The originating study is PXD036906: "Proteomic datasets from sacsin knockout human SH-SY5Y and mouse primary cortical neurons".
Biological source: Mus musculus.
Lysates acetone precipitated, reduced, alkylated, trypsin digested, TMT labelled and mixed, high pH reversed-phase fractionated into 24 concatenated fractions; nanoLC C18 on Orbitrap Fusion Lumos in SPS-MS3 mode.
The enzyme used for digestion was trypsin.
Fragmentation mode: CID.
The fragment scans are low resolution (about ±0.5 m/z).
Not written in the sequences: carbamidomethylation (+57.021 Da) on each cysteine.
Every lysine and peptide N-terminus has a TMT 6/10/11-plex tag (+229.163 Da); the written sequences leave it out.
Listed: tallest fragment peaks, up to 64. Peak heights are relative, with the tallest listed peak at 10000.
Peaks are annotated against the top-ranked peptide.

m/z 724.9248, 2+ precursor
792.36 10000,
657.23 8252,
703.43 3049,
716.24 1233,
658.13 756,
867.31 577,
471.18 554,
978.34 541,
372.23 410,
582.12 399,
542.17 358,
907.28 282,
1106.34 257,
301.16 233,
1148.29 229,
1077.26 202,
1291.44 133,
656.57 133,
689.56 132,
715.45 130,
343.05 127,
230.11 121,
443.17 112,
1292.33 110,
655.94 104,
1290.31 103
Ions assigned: 343.05 = y3 +PAR | 582.12 = y6 +PAA | 792.36 = y8 +PI | 907.28 = y9 +D | 978.34 = y10 +A | 301.16 = b1 +A | 372.23 = b2 +A | 471.18 = b3 +V | 542.17 = b4 +A | 657.23 = b5 +D | 867.31 = b7 +PI | 1106.34 = b10 +PAA | 443.17 = a3 | 658.13 = b5 13C
Top candidate: AAVADPIPAAPAR (confidence 99%)
Chemical formula: C62[13C]4H110N17[15N]O18 | Intensity explained: 80% | Bonds covered: 7 of 12 | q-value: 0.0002 | Protein match: Alpha-tubulin N-acetyltransferase 1 (Atat1, Q8K341) | Location: 209-221 | Organism: Mus musculus